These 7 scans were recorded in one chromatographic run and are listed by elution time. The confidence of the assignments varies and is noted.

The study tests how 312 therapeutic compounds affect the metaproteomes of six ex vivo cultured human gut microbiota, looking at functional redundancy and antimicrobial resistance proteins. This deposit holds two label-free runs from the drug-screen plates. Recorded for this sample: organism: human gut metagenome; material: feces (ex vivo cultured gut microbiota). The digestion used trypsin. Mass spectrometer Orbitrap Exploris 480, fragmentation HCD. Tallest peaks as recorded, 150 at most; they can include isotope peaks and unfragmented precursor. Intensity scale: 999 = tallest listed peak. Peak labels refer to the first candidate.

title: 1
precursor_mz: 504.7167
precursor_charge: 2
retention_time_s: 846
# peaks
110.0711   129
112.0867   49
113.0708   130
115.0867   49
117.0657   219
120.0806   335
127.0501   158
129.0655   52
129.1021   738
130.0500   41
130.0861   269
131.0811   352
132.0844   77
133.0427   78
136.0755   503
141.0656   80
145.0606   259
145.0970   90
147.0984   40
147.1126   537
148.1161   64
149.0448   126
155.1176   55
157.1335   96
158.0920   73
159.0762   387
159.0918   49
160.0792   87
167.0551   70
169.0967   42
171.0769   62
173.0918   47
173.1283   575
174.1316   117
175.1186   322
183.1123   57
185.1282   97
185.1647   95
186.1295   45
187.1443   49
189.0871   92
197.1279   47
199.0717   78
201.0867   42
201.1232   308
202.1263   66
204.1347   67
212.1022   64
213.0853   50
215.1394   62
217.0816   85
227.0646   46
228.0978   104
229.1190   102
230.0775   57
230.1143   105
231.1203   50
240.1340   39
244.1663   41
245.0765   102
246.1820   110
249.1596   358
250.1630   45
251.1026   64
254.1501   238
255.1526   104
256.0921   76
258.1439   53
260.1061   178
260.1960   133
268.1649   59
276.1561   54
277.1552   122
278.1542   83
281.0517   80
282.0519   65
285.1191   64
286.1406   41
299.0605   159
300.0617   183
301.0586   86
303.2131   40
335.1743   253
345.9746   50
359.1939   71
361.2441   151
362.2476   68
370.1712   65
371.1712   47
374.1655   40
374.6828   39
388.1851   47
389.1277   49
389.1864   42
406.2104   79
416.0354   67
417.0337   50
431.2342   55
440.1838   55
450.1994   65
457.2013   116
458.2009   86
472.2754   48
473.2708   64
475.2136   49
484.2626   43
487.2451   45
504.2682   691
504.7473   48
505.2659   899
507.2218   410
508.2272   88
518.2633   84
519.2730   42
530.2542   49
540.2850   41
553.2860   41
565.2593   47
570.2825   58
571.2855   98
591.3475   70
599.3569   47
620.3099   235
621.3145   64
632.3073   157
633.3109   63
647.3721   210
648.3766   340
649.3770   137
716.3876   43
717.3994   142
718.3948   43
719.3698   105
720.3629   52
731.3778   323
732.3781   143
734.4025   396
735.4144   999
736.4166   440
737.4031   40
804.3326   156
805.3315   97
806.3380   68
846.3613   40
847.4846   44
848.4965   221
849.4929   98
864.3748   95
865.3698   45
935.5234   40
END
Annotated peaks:
147.1126,y1
278.1542,y2
335.1743,y3
450.1994,y4
507.2218,y5
620.3099,y6
864.3748,y8
145.0606,b2
389.1277,b4
129.1021,y1-H2O
130.0861,y1-NH3
846.3613,y8-H2O
127.0501,b2-H2O
256.0921,b3-H2O
117.0657,a2
148.1161,y1 iso1
508.2272,y5 iso1
621.3145,y6 iso1
Best match: GSEDLGN(deam)GMK 0.99
Observed mass: 1007.419 Da

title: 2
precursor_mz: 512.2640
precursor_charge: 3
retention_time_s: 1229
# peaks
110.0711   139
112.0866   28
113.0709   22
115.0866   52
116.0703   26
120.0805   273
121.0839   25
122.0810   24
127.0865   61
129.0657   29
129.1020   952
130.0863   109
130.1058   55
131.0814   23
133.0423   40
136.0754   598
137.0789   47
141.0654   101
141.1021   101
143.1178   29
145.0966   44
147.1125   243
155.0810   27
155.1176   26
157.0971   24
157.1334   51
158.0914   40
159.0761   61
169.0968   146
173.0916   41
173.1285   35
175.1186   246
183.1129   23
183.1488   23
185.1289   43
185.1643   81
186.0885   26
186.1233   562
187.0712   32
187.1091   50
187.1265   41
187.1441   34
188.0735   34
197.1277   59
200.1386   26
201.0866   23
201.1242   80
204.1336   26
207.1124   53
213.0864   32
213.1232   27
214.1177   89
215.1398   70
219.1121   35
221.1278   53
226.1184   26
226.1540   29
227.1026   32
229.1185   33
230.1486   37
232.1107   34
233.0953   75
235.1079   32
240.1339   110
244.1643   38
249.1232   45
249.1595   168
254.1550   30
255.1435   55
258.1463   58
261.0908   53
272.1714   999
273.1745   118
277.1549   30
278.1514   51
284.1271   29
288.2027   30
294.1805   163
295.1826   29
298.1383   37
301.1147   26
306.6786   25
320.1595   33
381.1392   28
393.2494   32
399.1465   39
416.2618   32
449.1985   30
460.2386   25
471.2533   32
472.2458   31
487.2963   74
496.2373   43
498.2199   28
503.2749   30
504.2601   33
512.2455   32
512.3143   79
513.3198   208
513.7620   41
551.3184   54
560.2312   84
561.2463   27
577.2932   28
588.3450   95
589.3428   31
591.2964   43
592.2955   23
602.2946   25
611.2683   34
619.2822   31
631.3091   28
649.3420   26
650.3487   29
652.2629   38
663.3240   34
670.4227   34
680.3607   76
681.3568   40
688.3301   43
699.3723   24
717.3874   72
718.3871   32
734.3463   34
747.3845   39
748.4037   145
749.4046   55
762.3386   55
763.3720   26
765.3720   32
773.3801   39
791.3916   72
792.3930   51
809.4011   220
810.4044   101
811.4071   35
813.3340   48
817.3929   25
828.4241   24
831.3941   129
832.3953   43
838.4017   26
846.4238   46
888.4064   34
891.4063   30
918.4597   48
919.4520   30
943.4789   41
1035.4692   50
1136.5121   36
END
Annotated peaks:
175.1186,y1
288.2027,y2
416.2618,y3
487.2963,y4
588.3450,y5
717.3874,y6
846.4238,y7
943.4789,y8
472.2458,y8^2
650.3487,y11^2
235.1079,b2
591.2964,b5
817.3929,b7
158.0914,y1-NH3
699.3723,y6-H2O
828.4241,y7-H2O
577.2932,y10-H2O^2
207.1124,a2
112.0866,immonium R-NH3
136.0754,immonium Y
137.0789,immonium Y iso1
589.3428,y5 iso1
592.2955,b5 iso1
718.3871,y6 iso1
Best match: YAKPMPEETAQLR via the M+1 peak 0.99
Observed mass: 1533.770 Da (M+1 peak)

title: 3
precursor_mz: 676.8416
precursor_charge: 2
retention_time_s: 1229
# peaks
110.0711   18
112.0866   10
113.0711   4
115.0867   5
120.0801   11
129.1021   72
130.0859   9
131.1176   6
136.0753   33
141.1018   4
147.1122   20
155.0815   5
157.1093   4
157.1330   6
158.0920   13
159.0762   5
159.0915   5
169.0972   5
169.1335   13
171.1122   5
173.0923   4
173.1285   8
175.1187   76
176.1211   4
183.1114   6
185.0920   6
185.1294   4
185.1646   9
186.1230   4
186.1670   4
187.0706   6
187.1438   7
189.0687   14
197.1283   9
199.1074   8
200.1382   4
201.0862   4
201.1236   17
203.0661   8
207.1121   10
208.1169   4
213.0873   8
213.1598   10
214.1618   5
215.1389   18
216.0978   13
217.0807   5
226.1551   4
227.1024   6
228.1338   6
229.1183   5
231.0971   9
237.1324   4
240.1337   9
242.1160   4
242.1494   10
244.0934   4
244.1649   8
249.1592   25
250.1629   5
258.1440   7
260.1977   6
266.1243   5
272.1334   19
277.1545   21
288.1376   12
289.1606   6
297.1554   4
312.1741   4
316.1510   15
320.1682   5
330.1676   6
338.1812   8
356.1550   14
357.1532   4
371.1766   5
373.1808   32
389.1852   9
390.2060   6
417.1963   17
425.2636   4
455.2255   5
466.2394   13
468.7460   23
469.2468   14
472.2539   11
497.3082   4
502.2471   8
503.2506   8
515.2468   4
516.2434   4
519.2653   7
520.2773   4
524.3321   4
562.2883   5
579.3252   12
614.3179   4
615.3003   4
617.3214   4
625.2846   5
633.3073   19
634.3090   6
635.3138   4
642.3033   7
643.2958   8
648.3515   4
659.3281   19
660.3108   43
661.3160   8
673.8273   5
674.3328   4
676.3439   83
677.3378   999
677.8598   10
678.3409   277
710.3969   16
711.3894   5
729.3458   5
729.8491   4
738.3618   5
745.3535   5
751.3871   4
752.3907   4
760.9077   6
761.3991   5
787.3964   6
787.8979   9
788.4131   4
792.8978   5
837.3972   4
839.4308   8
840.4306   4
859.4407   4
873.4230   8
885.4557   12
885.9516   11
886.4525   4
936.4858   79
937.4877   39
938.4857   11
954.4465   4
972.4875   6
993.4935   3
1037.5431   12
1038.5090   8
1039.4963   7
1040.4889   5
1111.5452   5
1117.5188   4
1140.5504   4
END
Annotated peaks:
175.1187,y1
312.1741,y2
425.2636,y3
524.3321,y4
710.3969,y6
839.4308,y7
936.4858,y8
468.7460,y8^2
1037.5431,y9
519.2653,y9^2
203.0661,b2
316.1510,b3
417.1963,b4
643.2958,b6
157.1093,y1-H2O
158.0920,y1-NH3
625.2846,b6-H2O
615.3003,a6
330.1676,int. DIT
110.0711,immonium H
112.0866,immonium R-NH3
176.1211,y1 iso1
469.2468,y8^2 iso1
840.4306,y7 iso1
937.4877,y8 iso1
938.4857,y8 iso2
Best match: SDITPEGEVIHR 0.99
Observed mass: 1351.669 Da

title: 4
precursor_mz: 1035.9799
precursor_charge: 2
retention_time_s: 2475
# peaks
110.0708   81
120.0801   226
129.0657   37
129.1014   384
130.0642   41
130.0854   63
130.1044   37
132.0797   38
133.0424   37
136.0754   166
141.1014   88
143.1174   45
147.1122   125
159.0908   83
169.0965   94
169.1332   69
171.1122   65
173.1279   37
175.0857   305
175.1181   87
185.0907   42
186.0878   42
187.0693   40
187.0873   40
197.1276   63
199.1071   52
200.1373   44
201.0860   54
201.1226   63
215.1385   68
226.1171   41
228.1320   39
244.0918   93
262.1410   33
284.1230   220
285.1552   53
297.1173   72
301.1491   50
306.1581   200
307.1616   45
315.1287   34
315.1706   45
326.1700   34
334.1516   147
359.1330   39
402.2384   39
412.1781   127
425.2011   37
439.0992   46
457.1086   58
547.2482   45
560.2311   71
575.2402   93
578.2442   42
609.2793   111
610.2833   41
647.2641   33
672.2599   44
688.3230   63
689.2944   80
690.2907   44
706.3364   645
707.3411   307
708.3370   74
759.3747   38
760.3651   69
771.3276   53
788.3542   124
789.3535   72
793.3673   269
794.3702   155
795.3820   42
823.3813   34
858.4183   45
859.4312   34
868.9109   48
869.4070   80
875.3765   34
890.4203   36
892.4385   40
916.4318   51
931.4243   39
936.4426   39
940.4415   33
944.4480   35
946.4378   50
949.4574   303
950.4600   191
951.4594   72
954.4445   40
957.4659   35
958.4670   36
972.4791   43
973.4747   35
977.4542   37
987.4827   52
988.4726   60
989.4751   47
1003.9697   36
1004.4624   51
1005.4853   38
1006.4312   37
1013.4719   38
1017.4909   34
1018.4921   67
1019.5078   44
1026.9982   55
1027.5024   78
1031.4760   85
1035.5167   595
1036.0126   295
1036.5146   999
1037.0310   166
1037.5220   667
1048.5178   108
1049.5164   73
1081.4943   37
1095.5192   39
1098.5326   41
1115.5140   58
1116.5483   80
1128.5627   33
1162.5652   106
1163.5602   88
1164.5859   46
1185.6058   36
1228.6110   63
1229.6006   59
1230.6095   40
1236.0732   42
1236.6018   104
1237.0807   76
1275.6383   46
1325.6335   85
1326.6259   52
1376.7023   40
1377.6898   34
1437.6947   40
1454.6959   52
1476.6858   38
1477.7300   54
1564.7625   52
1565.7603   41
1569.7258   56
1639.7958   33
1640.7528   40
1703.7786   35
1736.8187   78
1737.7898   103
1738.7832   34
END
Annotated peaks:
147.1122,y1
262.1410,y2
425.2011,y3
609.2793,y5
706.3364,y6
793.3673,y7
892.4385,y8
949.4574,y9
1048.5178,y10
1162.5652,y11
1325.6335,y12
1454.6959,y13
1569.7258,y14
1640.7528,y15
1737.7898,y16
869.4070,y16^2
334.1516,b2
129.1014,y1-H2O
130.0854,y1-NH3
688.3230,y6-H2O
306.1581,a2
284.1230,int. PAD
560.2311,int. PPSYD
120.0801,immonium F
136.0754,immonium Y
159.0908,immonium W
130.1044,y1-H2O iso1
307.1616,a2 iso1
610.2833,y5 iso1
707.3411,y6 iso1
794.3702,y7 iso1
950.4600,y9 iso1
951.4594,y9 iso2
1049.5164,y10 iso1
1163.5602,y11 iso1
1326.6259,y12 iso1
1738.7832,y16 iso1
Best match: FWPADQ(deam)YNVGVSPPSYDK 0.90; or FWPADQYNVGVSPPSYDK via the M+1 peak 0.05
Either deamidation, or the instrument picked a heavier isotope.
Observed mass: 2069.945 Da

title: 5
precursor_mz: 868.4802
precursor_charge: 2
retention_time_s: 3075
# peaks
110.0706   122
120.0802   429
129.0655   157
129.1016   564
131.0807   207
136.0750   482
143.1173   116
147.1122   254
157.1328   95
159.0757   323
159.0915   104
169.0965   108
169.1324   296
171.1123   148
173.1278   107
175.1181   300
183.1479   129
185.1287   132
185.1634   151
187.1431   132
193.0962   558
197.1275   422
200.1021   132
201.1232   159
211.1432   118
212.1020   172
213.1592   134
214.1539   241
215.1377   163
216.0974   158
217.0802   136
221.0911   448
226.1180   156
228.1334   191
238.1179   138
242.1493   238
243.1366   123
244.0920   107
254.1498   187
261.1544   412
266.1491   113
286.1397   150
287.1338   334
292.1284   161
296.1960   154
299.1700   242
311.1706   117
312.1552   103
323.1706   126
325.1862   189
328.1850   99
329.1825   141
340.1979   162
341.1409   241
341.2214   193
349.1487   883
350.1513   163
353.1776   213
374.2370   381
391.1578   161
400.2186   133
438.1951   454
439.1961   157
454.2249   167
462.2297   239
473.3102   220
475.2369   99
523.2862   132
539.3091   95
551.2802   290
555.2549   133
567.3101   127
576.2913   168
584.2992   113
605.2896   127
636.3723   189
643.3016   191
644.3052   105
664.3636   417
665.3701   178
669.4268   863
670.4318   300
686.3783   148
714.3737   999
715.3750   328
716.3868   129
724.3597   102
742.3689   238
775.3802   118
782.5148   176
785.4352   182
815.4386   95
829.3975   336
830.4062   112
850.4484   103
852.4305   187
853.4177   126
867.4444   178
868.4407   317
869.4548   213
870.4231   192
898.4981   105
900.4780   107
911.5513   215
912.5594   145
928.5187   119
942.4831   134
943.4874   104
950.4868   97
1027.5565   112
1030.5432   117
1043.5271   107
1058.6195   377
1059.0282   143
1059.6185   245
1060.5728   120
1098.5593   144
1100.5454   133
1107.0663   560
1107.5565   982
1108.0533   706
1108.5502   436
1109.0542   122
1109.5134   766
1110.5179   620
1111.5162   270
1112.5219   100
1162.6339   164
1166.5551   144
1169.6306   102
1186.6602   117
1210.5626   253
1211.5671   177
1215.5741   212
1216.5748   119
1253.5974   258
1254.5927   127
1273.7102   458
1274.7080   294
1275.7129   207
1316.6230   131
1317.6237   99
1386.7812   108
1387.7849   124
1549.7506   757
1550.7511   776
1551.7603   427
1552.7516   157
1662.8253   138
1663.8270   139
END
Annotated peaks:
147.1122,y1
261.1544,y3
374.2370,y4
473.3102,y5
669.4268,y7
782.5148,y8
911.5513,y9
1058.6195,y10
1273.7102,y12
1386.7812,y13
221.0911,b2
349.1487,b3
462.2297,b4
129.1016,y1-H2O
193.0962,a2
228.1334,int. LGG
296.1960,int. PVV
311.1706,int. QIS-H2O
329.1825,int. QIS
120.0802,immonium F
136.0750,immonium Y
350.1513,b3 iso1
670.4318,y7 iso1
912.5594,y9 iso1
1059.6185,y10 iso1
1274.7080,y12 iso1
1275.7129,y12 iso2
1387.7849,y13 iso1
Best match: GYQISQFELPVVLGGK via the M+1 peak 0.99
Observed mass: 1734.946 Da (M+1 peak)

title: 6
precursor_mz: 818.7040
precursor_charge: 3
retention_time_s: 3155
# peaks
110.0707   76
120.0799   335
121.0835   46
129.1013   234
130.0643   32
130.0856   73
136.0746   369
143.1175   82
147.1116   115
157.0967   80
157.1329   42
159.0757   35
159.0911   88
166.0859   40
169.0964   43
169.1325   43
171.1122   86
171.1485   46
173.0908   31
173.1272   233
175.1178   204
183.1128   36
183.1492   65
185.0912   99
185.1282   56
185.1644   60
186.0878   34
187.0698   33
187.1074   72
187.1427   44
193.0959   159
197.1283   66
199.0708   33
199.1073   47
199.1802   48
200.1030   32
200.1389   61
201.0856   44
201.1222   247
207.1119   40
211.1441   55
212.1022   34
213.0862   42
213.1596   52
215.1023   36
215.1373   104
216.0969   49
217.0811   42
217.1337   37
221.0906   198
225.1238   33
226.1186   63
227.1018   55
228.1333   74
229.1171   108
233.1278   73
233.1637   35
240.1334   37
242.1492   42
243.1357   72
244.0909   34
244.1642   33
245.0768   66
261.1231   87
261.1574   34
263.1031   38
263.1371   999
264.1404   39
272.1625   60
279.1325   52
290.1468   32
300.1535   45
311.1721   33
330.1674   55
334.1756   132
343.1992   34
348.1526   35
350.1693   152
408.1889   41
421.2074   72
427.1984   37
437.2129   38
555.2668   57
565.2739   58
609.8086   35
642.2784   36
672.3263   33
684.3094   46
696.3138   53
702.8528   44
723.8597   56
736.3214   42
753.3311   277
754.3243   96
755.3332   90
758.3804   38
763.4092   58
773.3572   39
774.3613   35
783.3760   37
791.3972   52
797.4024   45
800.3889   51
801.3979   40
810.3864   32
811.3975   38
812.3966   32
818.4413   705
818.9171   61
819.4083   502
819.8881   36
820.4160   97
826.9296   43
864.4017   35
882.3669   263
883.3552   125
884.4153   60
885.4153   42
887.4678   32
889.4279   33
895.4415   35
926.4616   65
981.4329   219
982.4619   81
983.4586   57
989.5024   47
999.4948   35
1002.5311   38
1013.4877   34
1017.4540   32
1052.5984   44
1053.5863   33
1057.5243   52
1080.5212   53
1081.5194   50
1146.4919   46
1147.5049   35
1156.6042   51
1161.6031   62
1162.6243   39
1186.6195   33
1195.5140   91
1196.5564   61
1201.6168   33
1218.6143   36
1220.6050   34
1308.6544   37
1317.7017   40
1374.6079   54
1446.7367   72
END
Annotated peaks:
175.1178,y1
290.1468,y2
437.2129,y3
565.2739,y4
696.3138,y5
753.3311,y6
882.3669,y7
981.4329,y8
1080.5212,y9
1195.5140,y10
201.1222,b2
330.1674,b3
773.3572,b8
1017.4540,b10
1146.4919,b11
1374.6079,b13
736.3214,y6-NH3
183.1128,b2-H2O
642.2784,b7-H2O
884.4153,b9-H2O
173.1272,a2
216.0969,int. GTG
300.1535,int. GLE
120.0799,immonium F
121.0835,immonium F iso1
774.3613,b8 iso1
885.4153,b9-H2O iso1
1081.5194,y9 iso1
1147.5049,b11 iso1
Best match: TVEDGTGLEDELDVVEGMQFDR 0.99
Observed mass: 2453.090 Da

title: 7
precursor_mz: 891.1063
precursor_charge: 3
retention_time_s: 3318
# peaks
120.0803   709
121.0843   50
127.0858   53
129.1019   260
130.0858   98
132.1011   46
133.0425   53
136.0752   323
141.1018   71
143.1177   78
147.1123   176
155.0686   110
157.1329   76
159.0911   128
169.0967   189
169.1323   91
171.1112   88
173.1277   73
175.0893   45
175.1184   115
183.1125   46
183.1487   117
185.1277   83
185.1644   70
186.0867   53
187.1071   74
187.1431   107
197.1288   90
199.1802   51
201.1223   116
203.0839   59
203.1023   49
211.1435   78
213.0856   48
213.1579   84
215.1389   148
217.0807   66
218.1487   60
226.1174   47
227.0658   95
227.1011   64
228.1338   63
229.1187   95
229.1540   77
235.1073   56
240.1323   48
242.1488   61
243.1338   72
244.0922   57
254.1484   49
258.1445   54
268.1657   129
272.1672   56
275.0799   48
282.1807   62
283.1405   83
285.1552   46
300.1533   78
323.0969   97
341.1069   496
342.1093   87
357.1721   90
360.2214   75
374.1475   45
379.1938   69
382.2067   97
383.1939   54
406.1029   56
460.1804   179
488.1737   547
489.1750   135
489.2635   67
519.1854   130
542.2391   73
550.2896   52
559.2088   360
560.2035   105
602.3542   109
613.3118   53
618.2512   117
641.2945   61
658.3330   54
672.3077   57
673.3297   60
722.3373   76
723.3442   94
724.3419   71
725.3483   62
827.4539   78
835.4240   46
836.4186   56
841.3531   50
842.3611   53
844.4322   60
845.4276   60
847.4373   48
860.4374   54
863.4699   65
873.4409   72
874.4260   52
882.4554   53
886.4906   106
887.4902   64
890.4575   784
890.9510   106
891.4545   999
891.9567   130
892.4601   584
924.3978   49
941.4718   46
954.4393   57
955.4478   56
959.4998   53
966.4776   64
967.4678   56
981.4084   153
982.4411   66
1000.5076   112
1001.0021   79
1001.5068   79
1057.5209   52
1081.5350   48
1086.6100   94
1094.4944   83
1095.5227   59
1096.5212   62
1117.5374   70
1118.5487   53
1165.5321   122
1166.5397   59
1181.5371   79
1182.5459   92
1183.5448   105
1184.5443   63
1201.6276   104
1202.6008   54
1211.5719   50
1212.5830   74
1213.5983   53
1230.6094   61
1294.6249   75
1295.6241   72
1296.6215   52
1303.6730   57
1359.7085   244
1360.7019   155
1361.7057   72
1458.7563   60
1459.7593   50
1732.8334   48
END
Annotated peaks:
147.1123,y1
218.1487,y2
360.2214,y4
489.2635,y5
602.3542,y6
886.4906,y9
1086.6100,y11
1201.6276,y12
1359.7085,y14
1458.7563,y15
1732.8334,y17
1000.5076,y20^2
244.0922,b2
341.1069,b3
488.1737,b4
559.2088,b5
672.3077,b6
129.1019,y1-H2O
130.0858,y1-NH3
201.1223,y2-NH3
227.0658,b2-NH3
323.0969,b3-H2O
460.1804,a4
240.1323,int. VGT-H2O
258.1445,int. VGT
268.1657,int. PAV
282.1807,int. ALP
285.1552,int. AVN
374.1475,int. VNC(cam)
382.2067,int. PAVN
542.2391,int. PAVNC(cam)
120.0803,immonium F
133.0425,immonium C(cam)
121.0843,immonium F iso1
342.1093,b3 iso1
489.1750,b4 iso1
887.4902,y9 iso1
1001.0021,y20^2 iso1
1001.5068,y20^2 iso2
1360.7019,y14 iso1
1361.7057,y14 iso2
1459.7593,y15 iso1
Best match: ENN(-nh3)FALPAVNC(cam)VGTDSINAVLEAAAK 0.50; or EN(-nh3)NFALPAVNC(cam)VGTDSINAVLEAAAK 0.20
The doubt is over which residue is modified.
Observed mass: 2670.297 Da